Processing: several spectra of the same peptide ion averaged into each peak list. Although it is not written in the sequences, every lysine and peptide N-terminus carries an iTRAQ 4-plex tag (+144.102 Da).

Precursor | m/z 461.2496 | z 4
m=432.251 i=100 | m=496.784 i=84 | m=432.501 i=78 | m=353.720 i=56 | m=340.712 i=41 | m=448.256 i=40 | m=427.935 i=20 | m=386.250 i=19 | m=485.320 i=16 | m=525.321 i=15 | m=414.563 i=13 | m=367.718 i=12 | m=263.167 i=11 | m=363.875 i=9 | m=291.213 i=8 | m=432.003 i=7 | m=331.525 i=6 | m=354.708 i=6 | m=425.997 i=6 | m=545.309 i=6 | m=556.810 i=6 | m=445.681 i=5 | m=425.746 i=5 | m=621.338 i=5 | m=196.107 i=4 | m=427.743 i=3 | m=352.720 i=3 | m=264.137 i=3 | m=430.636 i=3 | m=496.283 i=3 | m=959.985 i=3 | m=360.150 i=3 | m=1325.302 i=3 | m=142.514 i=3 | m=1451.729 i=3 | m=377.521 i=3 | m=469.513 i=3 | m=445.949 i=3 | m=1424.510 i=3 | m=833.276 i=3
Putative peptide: AAVVTS[Phospho]PPPTTAPHK (90%); alternatively AAVVT[Phospho]SPPPTTAPHK (10%)
Share of listed intensity explained: 34%
Order not shown by the fragments: A1-V3, T5-S6, P9-A12, P13-H14
Peak identities under the best match:
* 263.167 = y3++
* 291.213 = y1+
* 331.525 = y8+++
* 363.875 = y9+++
* 386.250 = b3+
* 448.256 = y7++
* 485.320 = b4+
* 496.784 = y8++
* 525.321 = y3+
* 545.309 = y9++

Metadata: Organism: Plasmodium falciparum. The spectra were recorded with HCD fragmentation.